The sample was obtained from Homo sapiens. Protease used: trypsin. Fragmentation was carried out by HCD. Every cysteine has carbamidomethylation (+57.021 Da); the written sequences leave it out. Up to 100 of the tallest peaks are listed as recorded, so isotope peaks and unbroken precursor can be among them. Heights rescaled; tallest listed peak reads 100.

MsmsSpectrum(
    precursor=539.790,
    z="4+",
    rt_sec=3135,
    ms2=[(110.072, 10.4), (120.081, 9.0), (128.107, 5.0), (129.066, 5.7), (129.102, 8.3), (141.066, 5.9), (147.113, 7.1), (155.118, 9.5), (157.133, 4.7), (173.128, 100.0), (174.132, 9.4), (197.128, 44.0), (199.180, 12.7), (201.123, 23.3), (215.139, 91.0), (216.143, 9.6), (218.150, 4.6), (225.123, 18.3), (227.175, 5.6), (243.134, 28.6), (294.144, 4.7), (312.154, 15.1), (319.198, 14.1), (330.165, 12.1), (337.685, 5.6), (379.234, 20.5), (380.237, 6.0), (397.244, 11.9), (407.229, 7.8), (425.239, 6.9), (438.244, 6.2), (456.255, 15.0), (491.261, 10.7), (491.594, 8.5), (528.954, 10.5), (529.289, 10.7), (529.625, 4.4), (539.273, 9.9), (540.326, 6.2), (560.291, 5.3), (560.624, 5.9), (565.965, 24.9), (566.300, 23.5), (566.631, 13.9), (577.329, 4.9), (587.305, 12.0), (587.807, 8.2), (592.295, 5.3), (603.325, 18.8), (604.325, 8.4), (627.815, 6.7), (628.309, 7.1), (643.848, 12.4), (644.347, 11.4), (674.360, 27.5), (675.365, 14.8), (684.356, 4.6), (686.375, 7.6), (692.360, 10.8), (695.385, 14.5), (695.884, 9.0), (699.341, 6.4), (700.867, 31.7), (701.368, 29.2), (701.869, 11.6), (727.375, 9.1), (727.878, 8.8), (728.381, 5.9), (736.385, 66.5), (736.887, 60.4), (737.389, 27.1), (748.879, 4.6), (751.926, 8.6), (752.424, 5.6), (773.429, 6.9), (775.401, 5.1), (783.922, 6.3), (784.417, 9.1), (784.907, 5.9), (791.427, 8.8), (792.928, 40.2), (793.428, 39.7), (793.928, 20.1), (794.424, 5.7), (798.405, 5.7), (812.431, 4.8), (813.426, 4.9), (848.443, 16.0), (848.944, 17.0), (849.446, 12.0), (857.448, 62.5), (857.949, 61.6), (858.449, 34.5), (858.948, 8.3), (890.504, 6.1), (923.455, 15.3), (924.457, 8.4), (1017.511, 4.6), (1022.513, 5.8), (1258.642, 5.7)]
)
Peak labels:
147.113 y1
218.150 y2
319.198 y3
456.255 y4
603.325 y5
674.360 y6
337.685 y6++
773.429 y7
587.305 y10++
643.848 y11++
700.867 y12++
736.385 y13++
491.261 y13+++
792.928 y14++
528.954 y14+++
857.448 y15++
243.134 b2
330.165 b3
692.360 b12++
129.102 y1-H2O
201.123 y2-NH3
438.244 y4-H2O
727.375 y13-H2O++
783.922 y14-H2O++
784.417 y14-NH3++
848.443 y15-H2O++
225.123 b2-H2O
312.154 b3-H2O
425.239 b4-H2O
215.139 a2
110.072 H immonium
120.081 F immonium
216.143 a2 isotope
491.594 y13+++ isotope
529.289 y14+++ isotope
529.625 y14+++ 2nd isotope
587.807 y10++ isotope
604.325 y5 isotope
644.347 y11++ isotope
675.365 y6 isotope
701.368 y12++ isotope
701.869 y12++ 2nd isotope
727.878 y13-H2O++ isotope
728.381 y13-H2O++ 2nd isotope
736.887 y13++ isotope
737.389 y13++ 2nd isotope
793.428 y14++ isotope
793.928 y14++ 2nd isotope
794.424 y14++ 3rd isotope
848.944 y15-H2O++ isotope
849.446 y15-H2O++ 2nd isotope
857.949 y15++ isotope
858.449 y15++ 2nd isotope
858.948 y15++ 3rd isotope
Shortlist:
1. ELSIELANIRDEVAFHTAK (0.99)
Mods: none
Monoisotopic mass: 2155.1273 Da
Share of listed intensity explained: 67%
Taxon: Homo sapiens
Residues the ladder does not order: E1-L2, R10-E12